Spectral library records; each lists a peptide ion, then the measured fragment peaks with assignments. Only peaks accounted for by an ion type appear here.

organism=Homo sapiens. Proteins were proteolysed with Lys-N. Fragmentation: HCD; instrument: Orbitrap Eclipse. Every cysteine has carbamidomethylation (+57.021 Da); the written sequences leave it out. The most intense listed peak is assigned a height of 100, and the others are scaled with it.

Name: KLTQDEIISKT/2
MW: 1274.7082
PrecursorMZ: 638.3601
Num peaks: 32
120.066 9 y1
224.174 9 b2-H2O
242.186 12 b2
248.161 43 y2
317.181 18 y3-H2O
335.189 38 y3
448.277 13 y4
474.181 13 int(TQDE)
561.360 9 y5
586.321 17 b5
629.362 37 p-H2O++
629.850 31 p-NH3++
690.400 9 y6
697.345 11 b6-H2O
698.333 11 b6-NH3
715.356 42 b6
800.453 29 a7
805.429 11 y7
810.439 12 b7-H2O
811.421 15 b7-NH3
828.442 100 b7
913.533 18 a8
915.480 12 y8-H2O
924.514 11 b8-NH3
933.490 11 y8
941.525 87 b8
1000.568 10 a9
1010.553 16 b9-H2O
1016.531 16 y9-H2O
1028.562 41 b9
1034.534 53 y9
1147.619 28 y10
Assignment confidence: almost certain, 99%